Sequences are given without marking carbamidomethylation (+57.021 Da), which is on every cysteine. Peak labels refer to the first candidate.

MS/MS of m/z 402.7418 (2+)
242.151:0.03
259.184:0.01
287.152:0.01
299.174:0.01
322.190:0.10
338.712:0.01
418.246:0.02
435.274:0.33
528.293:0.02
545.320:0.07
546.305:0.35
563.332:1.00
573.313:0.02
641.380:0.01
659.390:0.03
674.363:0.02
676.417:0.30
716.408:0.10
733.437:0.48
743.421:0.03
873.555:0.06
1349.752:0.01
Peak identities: 563.332 = y4, 733.437 = y6, 546.305 = y4-17, 435.274 = y3, 676.417 = y5, 716.408 = y6-17, 322.190 = y2, 545.320 = y4-18, 659.390 = y5-17, 242.151 = b3, 418.246 = y3-17, 299.174 = internal GLQ, 338.712 = y5(2+)
Suggested sequence: AGLQLFR, 99%
Elemental formula: C37H61N11O9
Cleavages seen: 5 of 6
Cleavage: one end was not made by the enzyme

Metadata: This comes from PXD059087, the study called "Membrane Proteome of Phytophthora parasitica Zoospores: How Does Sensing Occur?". Sample: Phytophthora nicotianae. The sample: material: zoospore flagella membrane fraction; time: zoospore stage; medium: V8 liquid medium, then 2% water agar for 7 days, zoospores released in water; extract: membrane-enriched (Mem-PER), SDS-PAGE gel band in-gel tryptic digest. Cleaved with trypsin. The measurements were made on timsTOF Pro.